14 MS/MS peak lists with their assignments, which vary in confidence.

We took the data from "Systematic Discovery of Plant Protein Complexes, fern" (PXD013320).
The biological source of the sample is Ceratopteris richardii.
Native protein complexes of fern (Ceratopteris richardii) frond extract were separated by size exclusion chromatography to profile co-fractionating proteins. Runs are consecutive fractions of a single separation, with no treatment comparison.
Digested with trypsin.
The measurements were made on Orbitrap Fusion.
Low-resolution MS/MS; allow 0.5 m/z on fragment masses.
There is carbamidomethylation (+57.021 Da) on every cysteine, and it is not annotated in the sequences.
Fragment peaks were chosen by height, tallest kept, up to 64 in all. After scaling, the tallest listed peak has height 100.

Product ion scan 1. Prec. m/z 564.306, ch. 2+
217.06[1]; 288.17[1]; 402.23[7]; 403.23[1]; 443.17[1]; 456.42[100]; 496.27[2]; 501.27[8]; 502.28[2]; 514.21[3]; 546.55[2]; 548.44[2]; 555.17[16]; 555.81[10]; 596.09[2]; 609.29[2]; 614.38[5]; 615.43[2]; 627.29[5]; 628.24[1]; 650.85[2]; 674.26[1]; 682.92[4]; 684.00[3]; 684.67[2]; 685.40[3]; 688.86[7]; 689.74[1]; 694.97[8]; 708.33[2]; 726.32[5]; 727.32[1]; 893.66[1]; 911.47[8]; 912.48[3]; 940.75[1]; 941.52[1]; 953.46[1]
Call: DTPEALVNLR
Confidence: confident
Assignments: [(288.17, "y2"), (402.23, "y3"), (403.23, "y3 iso1"), (456.42, "y8^2"), (501.27, "y4"), (502.28, "y4 iso1"), (514.21, "b5"), (555.17, "prec-H2O^2"), (609.29, "b6-H2O"), (614.38, "y5"), (615.43, "y5 iso1"), (627.29, "b6"), (628.24, "b6 iso1"), (685.40, "y6"), (708.33, "b7-H2O"), (726.32, "b7"), (727.32, "b7 iso1"), (911.47, "y8"), (912.48, "y8 iso1"), (953.46, "b9")]

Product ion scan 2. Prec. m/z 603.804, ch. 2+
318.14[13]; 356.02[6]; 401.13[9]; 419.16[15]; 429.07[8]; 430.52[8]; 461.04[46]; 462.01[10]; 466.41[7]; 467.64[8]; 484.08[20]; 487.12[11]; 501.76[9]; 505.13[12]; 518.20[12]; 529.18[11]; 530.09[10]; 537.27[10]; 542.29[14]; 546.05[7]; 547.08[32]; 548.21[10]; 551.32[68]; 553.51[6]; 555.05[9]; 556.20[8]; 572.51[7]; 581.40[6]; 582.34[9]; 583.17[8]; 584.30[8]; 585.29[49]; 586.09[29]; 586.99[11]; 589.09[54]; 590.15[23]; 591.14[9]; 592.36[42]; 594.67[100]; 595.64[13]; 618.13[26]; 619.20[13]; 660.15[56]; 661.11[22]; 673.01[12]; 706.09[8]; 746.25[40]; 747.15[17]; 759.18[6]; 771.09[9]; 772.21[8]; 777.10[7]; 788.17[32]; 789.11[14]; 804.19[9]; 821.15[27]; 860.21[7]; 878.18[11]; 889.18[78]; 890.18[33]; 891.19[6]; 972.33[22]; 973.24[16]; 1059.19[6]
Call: FGITQAKPEES
Confidence: confident
Assignments: [(318.14, "b3"), (401.13, "b4-H2O"), (419.16, "b4"), (461.04, "y4"), (462.01, "y4 iso1"), (501.76, "y9^2"), (529.18, "b5-H2O"), (547.08, "b5"), (548.21, "b5 iso1"), (551.32, "b10^2"), (589.09, "y5"), (590.15, "y5 iso1"), (594.67, "prec-H2O^2"), (618.13, "b6"), (619.20, "b6 iso1"), (660.15, "y6"), (661.11, "y6 iso1"), (746.25, "b7"), (747.15, "b7 iso1"), (788.17, "y7"), (789.11, "y7 iso1"), (889.18, "y8"), (890.18, "y8 iso1"), (972.33, "b9"), (973.24, "b9 iso1")]

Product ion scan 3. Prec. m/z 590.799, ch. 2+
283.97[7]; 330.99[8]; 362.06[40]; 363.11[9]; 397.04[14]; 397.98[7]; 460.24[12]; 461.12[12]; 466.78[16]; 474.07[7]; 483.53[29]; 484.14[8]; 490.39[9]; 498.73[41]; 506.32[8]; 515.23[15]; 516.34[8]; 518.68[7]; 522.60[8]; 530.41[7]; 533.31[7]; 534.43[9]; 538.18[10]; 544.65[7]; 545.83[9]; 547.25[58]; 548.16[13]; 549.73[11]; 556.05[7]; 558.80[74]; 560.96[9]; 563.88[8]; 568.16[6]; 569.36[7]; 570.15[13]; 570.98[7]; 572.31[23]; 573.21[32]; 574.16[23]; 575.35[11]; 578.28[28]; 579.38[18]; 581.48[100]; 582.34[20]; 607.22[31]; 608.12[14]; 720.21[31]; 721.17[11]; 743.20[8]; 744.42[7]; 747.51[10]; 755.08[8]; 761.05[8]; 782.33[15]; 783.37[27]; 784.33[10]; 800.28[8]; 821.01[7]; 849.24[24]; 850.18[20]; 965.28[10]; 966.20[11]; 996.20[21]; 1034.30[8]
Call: SPM(ox)EIFEALK
Confidence: confident
Assignments: [(330.99, "y3"), (460.24, "y4"), (498.73, "y8^2"), (547.25, "y9^2"), (556.05, "b5-H2O"), (581.48, "prec-H2O^2"), (607.22, "y5"), (608.12, "y5 iso1"), (720.21, "y6"), (849.24, "y7"), (996.20, "y8"), (1034.30, "b9")]

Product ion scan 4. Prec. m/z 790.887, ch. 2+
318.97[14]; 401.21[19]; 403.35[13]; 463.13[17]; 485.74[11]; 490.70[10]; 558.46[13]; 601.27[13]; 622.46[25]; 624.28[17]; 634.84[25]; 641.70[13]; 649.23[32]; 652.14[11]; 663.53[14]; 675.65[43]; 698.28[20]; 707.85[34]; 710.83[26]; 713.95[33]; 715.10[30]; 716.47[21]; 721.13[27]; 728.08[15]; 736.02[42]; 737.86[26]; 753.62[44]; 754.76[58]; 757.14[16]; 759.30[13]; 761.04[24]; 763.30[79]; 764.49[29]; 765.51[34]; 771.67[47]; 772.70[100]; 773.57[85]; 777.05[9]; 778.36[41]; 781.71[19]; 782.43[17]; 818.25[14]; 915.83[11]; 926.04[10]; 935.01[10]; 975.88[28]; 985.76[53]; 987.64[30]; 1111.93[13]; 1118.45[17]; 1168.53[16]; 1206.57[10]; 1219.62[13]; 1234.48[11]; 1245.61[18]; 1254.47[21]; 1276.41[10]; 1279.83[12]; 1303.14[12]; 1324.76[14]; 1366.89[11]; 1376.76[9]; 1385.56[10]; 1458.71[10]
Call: FTDVSQTQNLQSGR
Confidence: possible
Assignments: [(318.97, "y3"), (463.13, "b4"), (781.71, "prec-H2O^2"), (1118.45, "y10"), (1245.61, "b11-NH3")]

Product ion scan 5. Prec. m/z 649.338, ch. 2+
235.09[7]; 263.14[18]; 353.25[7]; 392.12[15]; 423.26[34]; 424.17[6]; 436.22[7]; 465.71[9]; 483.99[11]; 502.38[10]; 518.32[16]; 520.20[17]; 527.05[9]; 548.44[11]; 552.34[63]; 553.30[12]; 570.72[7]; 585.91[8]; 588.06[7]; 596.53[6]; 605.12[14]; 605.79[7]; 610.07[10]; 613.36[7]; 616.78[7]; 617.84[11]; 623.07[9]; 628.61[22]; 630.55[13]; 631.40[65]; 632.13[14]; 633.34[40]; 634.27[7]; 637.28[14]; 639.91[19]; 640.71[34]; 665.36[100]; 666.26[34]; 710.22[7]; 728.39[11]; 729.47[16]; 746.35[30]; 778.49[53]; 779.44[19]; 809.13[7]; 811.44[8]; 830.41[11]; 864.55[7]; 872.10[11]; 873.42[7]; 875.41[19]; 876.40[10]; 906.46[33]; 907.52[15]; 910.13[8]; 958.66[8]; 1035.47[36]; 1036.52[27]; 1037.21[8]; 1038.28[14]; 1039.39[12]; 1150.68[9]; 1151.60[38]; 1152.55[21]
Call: FDEQIIEYIK
Confidence: confident
Assignments: [(235.09, "a2"), (263.14, "b2"), (392.12, "b3"), (423.26, "y3"), (424.17, "y3 iso1"), (518.32, "y8^2"), (520.20, "b4"), (552.34, "y4"), (553.30, "y4 iso1"), (633.34, "b5"), (634.27, "b5 iso1"), (640.71, "prec-H2O^2"), (665.36, "y5"), (666.26, "y5 iso1"), (728.39, "b6-H2O"), (746.35, "b6"), (778.49, "y6"), (779.44, "y6 iso1"), (875.41, "b7"), (876.40, "b7 iso1"), (906.46, "y7"), (907.52, "y7 iso1"), (1035.47, "y8"), (1036.52, "y8 iso1"), (1150.68, "y9"), (1151.60, "b9"), (1152.55, "b9 iso1")]

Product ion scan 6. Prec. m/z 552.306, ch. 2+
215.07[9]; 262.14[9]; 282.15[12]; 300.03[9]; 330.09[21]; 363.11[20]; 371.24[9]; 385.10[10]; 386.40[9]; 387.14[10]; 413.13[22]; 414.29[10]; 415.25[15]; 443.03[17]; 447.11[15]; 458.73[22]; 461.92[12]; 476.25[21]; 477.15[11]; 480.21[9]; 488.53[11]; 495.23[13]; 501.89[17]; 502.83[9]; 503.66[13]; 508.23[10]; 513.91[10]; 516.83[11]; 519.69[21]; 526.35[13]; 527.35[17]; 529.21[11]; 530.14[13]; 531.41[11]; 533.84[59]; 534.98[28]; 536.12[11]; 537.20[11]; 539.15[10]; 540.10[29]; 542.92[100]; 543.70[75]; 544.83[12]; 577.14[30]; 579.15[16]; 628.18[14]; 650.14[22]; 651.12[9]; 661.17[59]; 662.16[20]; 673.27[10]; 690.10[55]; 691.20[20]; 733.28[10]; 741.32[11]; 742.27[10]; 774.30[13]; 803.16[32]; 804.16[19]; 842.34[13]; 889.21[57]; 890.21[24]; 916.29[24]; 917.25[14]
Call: LTDLGQLTSR
Confidence: confident
Assignments: [(215.07, "b2"), (262.14, "y2"), (330.09, "b3"), (363.11, "y3"), (443.03, "b4"), (476.25, "y4"), (542.92, "prec-H2O^2"), (628.18, "b6"), (661.17, "y6"), (662.16, "y6 iso1"), (741.32, "b7"), (774.30, "y7"), (842.34, "b8"), (889.21, "y8"), (890.21, "y8 iso1")]

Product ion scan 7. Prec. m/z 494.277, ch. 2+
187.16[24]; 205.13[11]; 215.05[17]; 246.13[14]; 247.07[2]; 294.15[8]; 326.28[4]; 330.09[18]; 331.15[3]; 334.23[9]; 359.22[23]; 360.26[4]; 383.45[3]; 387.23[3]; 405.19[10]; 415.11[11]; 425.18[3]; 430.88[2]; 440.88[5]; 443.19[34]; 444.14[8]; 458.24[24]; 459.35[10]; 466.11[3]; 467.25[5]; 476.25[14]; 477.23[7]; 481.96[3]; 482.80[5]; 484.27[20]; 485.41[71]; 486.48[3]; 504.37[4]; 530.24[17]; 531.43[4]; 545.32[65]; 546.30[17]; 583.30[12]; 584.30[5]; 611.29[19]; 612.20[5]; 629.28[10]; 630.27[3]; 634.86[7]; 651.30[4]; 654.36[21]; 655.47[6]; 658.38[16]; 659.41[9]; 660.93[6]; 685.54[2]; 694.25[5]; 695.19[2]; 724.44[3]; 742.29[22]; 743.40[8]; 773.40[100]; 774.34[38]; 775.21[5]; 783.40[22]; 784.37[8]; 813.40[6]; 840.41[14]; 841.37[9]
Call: DVDLSVLAR
Confidence: confident
Assignments: [(187.16, "a2"), (215.05, "b2"), (246.13, "y2"), (330.09, "b3"), (359.22, "y3"), (360.26, "y3 iso1"), (387.23, "y7^2"), (425.18, "b4-H2O"), (443.19, "b4"), (444.14, "b4 iso1"), (458.24, "y4"), (485.41, "prec-H2O^2"), (530.24, "b5"), (531.43, "b5 iso1"), (545.32, "y5"), (546.30, "y5 iso1"), (611.29, "b6-H2O"), (612.20, "b6-H2O iso1"), (629.28, "b6"), (630.27, "b6 iso1"), (658.38, "y6"), (659.41, "y6 iso1"), (724.44, "b7-H2O"), (742.29, "b7"), (743.40, "b7 iso1"), (773.40, "y7"), (774.34, "y7 iso1"), (813.40, "b8")]

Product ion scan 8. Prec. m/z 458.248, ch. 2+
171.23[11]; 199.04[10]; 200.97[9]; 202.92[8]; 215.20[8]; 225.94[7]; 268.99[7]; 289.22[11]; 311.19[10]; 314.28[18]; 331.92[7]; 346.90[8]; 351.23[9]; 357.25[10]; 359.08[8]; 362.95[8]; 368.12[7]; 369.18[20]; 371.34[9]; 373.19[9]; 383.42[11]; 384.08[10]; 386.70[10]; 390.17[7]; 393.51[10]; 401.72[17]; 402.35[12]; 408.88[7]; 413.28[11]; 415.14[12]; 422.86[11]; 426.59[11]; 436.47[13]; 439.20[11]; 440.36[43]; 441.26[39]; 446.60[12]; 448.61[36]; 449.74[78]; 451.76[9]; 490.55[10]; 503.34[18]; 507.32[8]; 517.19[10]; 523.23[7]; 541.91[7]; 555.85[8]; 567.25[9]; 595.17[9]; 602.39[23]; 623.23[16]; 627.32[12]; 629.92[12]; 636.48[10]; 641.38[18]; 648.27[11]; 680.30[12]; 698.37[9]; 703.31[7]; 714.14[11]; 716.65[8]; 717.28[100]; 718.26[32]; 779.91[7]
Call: VVDVDVGGR
Confidence: confident
Assignments: [(171.23, "a2"), (215.20, "y2-NH3"), (289.22, "y3"), (314.28, "b3"), (408.88, "y8^2"), (413.28, "b4"), (503.34, "y5"), (602.39, "y6"), (627.32, "b6"), (717.28, "y7"), (718.26, "y7 iso1")]

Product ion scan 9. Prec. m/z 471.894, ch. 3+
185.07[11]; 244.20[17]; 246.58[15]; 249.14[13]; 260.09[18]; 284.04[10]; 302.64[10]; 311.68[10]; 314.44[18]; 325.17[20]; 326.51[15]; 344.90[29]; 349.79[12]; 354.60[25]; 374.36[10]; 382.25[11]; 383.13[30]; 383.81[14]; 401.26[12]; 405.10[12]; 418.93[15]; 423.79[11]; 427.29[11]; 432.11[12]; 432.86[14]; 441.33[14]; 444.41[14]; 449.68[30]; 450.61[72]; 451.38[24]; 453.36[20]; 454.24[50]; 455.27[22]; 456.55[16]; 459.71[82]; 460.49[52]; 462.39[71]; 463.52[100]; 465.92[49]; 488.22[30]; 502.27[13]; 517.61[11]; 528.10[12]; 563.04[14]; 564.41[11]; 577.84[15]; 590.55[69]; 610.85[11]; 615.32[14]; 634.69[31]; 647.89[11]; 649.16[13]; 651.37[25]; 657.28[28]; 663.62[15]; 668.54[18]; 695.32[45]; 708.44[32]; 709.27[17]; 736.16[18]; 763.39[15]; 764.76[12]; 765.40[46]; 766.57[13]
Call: SM(ox)REEGGYEVIK
Confidence: confident
Assignments: [(260.09, "y2"), (325.17, "b5^2"), (354.60, "y6^2"), (382.25, "b7^2"), (383.13, "y7^2"), (463.52, "b8^2"), (465.92, "prec-H2O^3"), (488.22, "y4"), (577.84, "b10^2"), (590.55, "y10^2"), (634.69, "b11^2"), (649.16, "b5"), (651.37, "y5"), (708.44, "y6"), (709.27, "y6 iso1"), (763.39, "b7"), (765.40, "y7"), (766.57, "y7 iso1")]

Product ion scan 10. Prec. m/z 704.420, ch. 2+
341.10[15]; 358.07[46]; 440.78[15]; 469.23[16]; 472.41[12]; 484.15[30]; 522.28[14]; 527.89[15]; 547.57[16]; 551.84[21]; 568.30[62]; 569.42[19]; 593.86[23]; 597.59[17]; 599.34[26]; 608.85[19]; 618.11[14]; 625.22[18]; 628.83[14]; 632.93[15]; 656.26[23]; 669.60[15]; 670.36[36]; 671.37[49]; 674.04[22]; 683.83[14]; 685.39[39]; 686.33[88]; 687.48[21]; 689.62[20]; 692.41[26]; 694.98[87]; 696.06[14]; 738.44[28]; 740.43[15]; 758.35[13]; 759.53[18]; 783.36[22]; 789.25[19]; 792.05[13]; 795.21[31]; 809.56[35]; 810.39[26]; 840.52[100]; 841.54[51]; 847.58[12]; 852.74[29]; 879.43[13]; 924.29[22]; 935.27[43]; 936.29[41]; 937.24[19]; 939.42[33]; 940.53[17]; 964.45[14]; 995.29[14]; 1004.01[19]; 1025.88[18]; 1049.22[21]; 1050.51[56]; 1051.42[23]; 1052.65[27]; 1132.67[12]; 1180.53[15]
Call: VQQLVGLADPLVR
Confidence: confident
Assignments: [(469.23, "b4"), (484.15, "y4"), (568.30, "b5"), (569.42, "b5 iso1"), (599.34, "y5"), (670.36, "y6"), (738.44, "b7"), (783.36, "y7"), (809.56, "b8"), (840.52, "y8"), (841.54, "y8 iso1"), (939.42, "y9"), (940.53, "y9 iso1"), (1052.65, "y10")]

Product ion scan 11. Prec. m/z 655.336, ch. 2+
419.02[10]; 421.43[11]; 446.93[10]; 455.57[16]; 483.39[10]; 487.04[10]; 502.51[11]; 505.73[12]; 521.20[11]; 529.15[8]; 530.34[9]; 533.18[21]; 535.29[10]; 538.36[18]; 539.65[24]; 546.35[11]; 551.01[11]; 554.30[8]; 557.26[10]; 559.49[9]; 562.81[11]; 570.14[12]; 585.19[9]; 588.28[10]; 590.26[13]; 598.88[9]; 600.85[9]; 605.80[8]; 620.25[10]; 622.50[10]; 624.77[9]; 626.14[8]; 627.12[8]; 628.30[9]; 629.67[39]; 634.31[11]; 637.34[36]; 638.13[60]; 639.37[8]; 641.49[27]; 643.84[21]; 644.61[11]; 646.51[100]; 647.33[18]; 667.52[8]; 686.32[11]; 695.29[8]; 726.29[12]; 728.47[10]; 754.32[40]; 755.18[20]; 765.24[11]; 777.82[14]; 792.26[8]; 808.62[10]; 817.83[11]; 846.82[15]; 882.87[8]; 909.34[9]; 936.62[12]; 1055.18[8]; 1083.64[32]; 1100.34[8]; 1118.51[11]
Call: LLESLSETDFR
Confidence: confident
Assignments: [(538.36, "y4"), (646.51, "prec-H2O^2"), (667.52, "y5"), (754.32, "y6"), (755.18, "y6 iso1"), (1083.64, "y9")]

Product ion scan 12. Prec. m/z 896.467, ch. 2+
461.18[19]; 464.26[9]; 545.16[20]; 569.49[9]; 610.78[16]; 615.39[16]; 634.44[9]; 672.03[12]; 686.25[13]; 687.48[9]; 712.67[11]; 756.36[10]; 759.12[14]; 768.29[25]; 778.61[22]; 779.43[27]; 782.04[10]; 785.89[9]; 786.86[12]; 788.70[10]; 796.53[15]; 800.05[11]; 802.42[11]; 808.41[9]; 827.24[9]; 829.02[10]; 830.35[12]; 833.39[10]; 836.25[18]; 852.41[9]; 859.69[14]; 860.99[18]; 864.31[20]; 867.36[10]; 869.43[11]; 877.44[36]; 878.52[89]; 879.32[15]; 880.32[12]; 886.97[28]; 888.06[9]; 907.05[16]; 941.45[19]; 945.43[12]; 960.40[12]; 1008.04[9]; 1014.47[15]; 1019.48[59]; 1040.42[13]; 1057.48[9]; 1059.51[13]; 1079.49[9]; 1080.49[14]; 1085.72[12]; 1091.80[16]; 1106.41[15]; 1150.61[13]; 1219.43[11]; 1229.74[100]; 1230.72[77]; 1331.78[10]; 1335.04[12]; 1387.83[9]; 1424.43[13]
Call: EQFGTPIGEFQLIQGK
Confidence: probable
Assignments: [(545.16, "b5-H2O"), (615.39, "y11^2"), (686.25, "y6"), (756.36, "b7-NH3"), (830.35, "b8"), (833.39, "y7"), (941.45, "b9-H2O"), (945.43, "y8-NH3"), (1019.48, "y9"), (1106.41, "b10"), (1229.74, "y11"), (1230.72, "y11 iso1"), (1387.83, "y13")]

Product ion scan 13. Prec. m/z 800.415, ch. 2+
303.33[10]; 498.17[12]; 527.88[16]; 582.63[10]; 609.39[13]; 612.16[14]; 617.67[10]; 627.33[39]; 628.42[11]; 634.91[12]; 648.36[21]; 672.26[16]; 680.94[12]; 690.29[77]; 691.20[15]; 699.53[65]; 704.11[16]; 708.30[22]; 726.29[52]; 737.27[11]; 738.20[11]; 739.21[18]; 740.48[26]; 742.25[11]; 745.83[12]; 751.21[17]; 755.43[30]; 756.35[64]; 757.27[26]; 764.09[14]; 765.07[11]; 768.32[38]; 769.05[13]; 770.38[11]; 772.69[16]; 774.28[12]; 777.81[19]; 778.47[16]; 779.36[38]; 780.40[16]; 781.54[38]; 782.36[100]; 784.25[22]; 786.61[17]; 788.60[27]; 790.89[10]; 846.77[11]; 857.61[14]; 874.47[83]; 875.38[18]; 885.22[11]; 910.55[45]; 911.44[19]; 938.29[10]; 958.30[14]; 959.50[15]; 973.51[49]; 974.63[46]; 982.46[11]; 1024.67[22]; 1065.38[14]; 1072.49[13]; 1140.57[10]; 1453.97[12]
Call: DSPLDVVAINDTGGVK
Confidence: confident
Assignments: [(303.33, "y3"), (609.39, "b6-H2O"), (627.33, "b6"), (628.42, "b6 iso1"), (672.26, "y7-H2O"), (690.29, "y7"), (691.20, "y7 iso1"), (699.53, "y14^2"), (708.30, "b7-H2O"), (726.29, "b7"), (779.36, "b8-H2O"), (780.40, "b8-H2O iso1"), (874.47, "y9"), (875.38, "y9 iso1"), (910.55, "b9"), (911.44, "b9 iso1"), (973.51, "y10"), (1024.67, "b10"), (1072.49, "y11")]

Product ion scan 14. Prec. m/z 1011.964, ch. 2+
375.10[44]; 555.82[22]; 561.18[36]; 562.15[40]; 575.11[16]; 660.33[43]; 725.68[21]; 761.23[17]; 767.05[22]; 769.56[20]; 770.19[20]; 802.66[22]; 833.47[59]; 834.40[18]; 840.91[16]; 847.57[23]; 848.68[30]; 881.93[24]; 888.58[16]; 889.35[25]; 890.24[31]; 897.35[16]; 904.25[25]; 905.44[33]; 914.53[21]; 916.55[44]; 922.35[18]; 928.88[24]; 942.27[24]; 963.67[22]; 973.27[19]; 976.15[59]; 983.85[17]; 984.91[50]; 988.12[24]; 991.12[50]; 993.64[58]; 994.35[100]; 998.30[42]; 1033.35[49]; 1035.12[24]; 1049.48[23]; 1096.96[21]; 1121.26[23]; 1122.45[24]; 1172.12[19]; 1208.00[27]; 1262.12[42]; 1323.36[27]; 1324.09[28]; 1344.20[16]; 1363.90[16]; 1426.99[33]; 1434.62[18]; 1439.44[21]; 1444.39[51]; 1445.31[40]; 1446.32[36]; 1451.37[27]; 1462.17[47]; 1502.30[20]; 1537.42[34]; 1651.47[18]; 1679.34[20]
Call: DVEAASQDSSGSGATVGESLR
Confidence: confident
Assignments: [(375.10, "y3"), (561.18, "y5"), (660.33, "y6"), (725.68, "y15^2"), (761.23, "y7"), (889.35, "y9"), (973.27, "b10-NH3"), (976.15, "y10"), (1033.35, "y11"), (1262.12, "b14"), (1444.39, "b16-H2O"), (1445.31, "b16-H2O iso1"), (1502.30, "b17-NH3"), (1537.42, "y16"), (1679.34, "y18")]